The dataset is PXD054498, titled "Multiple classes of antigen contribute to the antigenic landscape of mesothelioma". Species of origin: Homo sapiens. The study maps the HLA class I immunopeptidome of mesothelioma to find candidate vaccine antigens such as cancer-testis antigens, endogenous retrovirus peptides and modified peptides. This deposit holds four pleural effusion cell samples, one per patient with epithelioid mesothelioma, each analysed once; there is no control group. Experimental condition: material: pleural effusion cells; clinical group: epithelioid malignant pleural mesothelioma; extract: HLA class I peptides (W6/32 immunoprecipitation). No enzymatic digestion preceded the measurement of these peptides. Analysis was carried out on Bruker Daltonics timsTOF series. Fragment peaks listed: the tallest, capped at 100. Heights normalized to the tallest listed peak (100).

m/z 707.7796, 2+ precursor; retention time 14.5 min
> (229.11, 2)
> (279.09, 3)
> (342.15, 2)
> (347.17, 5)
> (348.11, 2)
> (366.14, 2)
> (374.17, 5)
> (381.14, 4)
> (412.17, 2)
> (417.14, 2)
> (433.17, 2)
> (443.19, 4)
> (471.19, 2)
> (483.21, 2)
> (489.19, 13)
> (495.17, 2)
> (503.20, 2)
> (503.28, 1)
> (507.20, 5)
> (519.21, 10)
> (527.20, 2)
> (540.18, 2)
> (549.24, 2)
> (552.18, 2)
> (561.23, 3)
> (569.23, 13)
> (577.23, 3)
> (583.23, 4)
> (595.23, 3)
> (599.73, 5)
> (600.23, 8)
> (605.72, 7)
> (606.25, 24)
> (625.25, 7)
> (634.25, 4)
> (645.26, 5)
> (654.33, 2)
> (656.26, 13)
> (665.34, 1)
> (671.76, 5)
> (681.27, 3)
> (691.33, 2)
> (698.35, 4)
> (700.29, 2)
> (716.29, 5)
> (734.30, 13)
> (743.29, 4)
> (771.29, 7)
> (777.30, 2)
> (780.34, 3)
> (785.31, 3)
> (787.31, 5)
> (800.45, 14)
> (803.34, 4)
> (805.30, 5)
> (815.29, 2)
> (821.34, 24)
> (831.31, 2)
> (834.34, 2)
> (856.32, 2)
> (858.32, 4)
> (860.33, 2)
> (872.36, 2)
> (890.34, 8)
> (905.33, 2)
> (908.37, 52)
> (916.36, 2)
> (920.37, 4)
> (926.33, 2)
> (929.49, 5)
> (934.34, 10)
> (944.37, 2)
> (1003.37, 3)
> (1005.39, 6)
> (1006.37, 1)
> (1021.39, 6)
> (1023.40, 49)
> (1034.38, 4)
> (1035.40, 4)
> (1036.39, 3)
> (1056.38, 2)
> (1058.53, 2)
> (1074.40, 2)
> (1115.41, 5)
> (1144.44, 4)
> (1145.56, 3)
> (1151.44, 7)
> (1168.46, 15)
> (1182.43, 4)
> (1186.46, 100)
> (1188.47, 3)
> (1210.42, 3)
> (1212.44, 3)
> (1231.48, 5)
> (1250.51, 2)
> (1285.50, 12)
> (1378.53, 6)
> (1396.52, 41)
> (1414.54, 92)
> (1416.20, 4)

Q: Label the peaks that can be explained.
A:
* 1186.46 = y_10
* 908.37 = y_8
* 1023.40 = y_9
* 821.34 = y_7
* 606.25 = y_5
* 1168.46 = y_10-H2O
* 734.30 = y_6
* 489.19 = b_4-H2O
* 1285.50 = y_11
* 519.21 = y_4
* 890.34 = y_8-H2O
* 625.25 = b_11^2
* 1005.39 = y_9-H2O
* 507.20 = b_4
* 1231.48 = b_11-H2O
* 716.29 = y_6-H2O
* 374.17 = b_3-H2O
* 803.34 = y_7-H2O
* 1144.44 = b_10-H2O
* 634.25 = y_11-H2O^2
* 681.27 = b_6
* 279.09 = int YD
* 503.20 = y_9-H2O^2
* 229.11 = b_2
* 1006.37 = y_9-NH3

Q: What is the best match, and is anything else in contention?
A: EVYDSSQSHESF (highly likely, 90%)

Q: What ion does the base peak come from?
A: mz=1186.46; ion=y_10; description=the last 10 residues (YDSSQSHESF), charge 1+

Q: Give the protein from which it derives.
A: A-kinase anchor protein 9 (AKAP9, Q99996), residues 3008 to 3019.

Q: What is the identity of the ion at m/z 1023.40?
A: Peak at m/z 1023.40, assigned y_9: the last 9 residues (DSSQSHESF), charge 1+.